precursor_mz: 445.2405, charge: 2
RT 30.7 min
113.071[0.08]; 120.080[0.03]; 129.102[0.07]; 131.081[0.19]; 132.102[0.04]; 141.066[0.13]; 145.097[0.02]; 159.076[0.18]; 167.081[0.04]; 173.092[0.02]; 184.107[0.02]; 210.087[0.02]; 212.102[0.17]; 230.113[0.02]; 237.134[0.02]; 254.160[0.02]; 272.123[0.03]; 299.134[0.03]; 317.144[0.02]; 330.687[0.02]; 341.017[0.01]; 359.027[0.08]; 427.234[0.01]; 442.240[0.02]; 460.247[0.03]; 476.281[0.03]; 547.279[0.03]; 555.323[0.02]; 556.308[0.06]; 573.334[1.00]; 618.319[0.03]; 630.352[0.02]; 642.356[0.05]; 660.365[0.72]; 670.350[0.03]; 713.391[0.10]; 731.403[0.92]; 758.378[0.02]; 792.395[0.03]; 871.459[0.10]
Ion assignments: y1 (132.102) | y4 (476.281) | y5 (573.334) | y6 (660.365) | y6²⁺ (330.687) | y7 (731.403) | b2 (159.076) | b3 (230.113) | b4 (317.144) | b8 (758.378) | y5-H2O (555.323) | y5-NH3 (556.308) | y6-H2O (642.356) | y7-H2O (713.391) | b2-H2O (141.066) | b3-H2O (212.102) | b4-H2O (299.134) | a2 (131.081) | internal TA-CO (145.097) | internal TA (173.092) | internal PR (254.160) | internal SPRT (442.240)
Match: GTASPRTSL
Estimated probability: 0.99
Alternative assignments: -
Elemental formula: C36H64N12O14
Calculated mass: 888.4665 Da
Share of listed intensity explained: 85%
Cleavages seen: 5 of 8
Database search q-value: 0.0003
Measured neutral mass: 888.466 Da
Stretches of unproven order: G1-T2, R6-S8

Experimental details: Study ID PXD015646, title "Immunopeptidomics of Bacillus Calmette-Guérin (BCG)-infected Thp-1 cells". Sample preparation did not include digestion with a protease. The instrument in this experiment was Orbitrap Fusion Lumos.